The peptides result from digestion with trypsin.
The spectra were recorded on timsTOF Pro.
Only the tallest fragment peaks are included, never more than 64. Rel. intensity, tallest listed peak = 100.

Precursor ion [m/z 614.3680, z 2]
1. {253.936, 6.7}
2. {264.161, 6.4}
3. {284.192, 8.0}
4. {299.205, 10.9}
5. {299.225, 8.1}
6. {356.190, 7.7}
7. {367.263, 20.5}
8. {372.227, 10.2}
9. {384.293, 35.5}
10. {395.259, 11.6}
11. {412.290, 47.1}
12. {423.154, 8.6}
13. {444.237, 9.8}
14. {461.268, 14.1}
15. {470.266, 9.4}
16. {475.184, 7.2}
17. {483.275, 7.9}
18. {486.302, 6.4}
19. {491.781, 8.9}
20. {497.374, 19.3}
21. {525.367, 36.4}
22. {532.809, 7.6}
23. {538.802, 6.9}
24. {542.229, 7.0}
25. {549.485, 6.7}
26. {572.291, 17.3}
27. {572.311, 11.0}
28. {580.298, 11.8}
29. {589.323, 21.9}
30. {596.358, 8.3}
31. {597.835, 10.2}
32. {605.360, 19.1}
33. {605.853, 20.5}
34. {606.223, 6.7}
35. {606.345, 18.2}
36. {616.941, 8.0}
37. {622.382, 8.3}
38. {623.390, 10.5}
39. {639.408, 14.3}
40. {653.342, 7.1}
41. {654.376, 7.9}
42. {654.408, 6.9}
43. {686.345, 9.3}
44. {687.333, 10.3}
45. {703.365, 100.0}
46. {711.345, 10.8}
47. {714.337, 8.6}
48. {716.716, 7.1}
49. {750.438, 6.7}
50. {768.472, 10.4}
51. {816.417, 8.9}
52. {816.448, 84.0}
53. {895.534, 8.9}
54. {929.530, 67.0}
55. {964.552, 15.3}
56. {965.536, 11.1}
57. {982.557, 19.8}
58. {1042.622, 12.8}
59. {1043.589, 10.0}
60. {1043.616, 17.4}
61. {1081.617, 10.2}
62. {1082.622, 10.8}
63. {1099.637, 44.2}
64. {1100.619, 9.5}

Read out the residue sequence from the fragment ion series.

The precursor sits at m/z 614.3680 with charge 2+, so the neutral mass is 1226.721 Da.

y series read C-terminus first; origin at water plus a proton (19.018):
y 461.268: +442.250 = a gap, left open
y 589.323: +128.055 = Q
y 703.365: +114.042 = N
y 816.448: +113.083 = L/I
y 929.530: +113.082 = L/I
y 1042.622: +113.092 = L/I
y 1099.637: +57.015 = G
Step from the last y ion to MH+: 128.09 = K

Beginning at a proton (1.007), read the b ions from the N-terminus:
b 299.205: +298.198 = a gap, left open
b 412.290: +113.085 = L/I
b 525.367: +113.077 = L/I
b 639.408: +114.041 = N
b 895.534: +256.126 = possibly Q + Q
b 982.557: +87.023 = S
b 1081.617: +99.060 = V
Difference between MH+ less water and the last b ion: 128.10 = K

From b 895.534, y 461.268 and the neutral mass: 128.07 = Q

Matched to KGLLINQQSVK, 1226.735 Da calc. Note that the steps do not separate L from I.

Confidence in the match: 0.99
Annotated peaks: y(6) = 703.365, y(7) = 816.448, y(8) = 929.530, b(4) = 412.290, y(10) = 1099.637, b(5) = 525.367, a(4) = 384.293, y(5) = 589.323, parent-NH3²⁺ = 605.853, b(9) = 982.557, a(5) = 497.374, parent-H2O²⁺ = 605.360, y(5)-NH3 = 572.291, b(9)-H2O = 964.552, b(6) = 639.408, y(4) = 461.268, y(9) = 1042.622, b(4)-NH3 = 395.259, b(9)-NH3 = 965.536, b(3) = 299.205, y(10)-NH3 = 1082.622, b(10) = 1081.617, y(4)-NH3 = 444.237, y(6)-NH3 = 686.345, b(9)²⁺ = 491.781, b(8) = 895.534, b(6)-NH3 = 622.382, internal GLL = 284.192, b(9)-NH3²⁺ = 483.275, internal INQ = 356.190, b(10)-NH3²⁺ = 532.809, b(7)-NH3 = 750.438